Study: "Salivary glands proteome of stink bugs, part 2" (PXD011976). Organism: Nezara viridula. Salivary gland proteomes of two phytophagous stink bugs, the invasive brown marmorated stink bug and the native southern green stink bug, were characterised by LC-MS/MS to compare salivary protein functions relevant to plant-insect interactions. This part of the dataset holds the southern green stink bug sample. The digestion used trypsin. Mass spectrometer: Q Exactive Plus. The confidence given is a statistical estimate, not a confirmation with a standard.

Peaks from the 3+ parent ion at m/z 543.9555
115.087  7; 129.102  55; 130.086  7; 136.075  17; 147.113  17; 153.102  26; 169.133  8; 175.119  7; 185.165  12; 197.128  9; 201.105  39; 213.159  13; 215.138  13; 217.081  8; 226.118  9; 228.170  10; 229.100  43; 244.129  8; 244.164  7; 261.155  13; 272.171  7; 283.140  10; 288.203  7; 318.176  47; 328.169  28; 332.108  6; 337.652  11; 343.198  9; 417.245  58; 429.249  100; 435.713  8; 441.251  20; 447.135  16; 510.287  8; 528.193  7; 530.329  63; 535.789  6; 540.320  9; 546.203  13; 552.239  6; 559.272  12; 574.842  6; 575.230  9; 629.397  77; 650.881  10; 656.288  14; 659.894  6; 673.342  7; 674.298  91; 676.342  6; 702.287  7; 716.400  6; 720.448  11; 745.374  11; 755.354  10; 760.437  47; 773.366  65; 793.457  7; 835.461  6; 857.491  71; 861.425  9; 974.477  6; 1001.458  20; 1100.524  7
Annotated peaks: 129.102: y1-H2O | 130.086: y1-NH3 | 147.113: y1 | 169.133: internal VP-CO | 185.165: internal VL-CO | 197.128: internal VP | 201.105: internal PM-CO | 213.159: internal VL | 217.081: internal DT | 228.170: b2 | 229.100: internal PM | 244.129: y2-NH3 | 261.155: y2 | 318.176: y3 | 328.169: internal VPM | 332.108: internal DTD | 337.652: b6(2+) | 343.198: b3 | 417.245: y4 | 429.249: y8(2+) | 435.713: b8(2+) | 441.251: internal PMVL | 447.135: internal DTDD | 530.329: y5 | 540.320: internal PMVLV | 559.272: b5 | 629.397: y6 | 656.288: b6-H2O | 674.298: b6 | 676.342: b13-H2O(2+) | 745.374: a7 | 755.354: b7-H2O | 760.437: y7 | 773.366: b7 | 857.491: y8 | 1001.458: b9 | 1100.524: b10
Possible sequences:
#1 VKDTDDVPMVLVGNK (confident)
Chemical formula: C70H120N18O24S
Error: +0.2 ppm
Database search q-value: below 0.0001
From protein: small monomeric GTPase (NEZAVI_LOCUS3704, A0A9P0ED87)
Residues: 103-117
Protein's organism: Nezara viridula
Neutral mass: 1628.845 Da
Residues the ladder does not order: V1-K2, T4-D5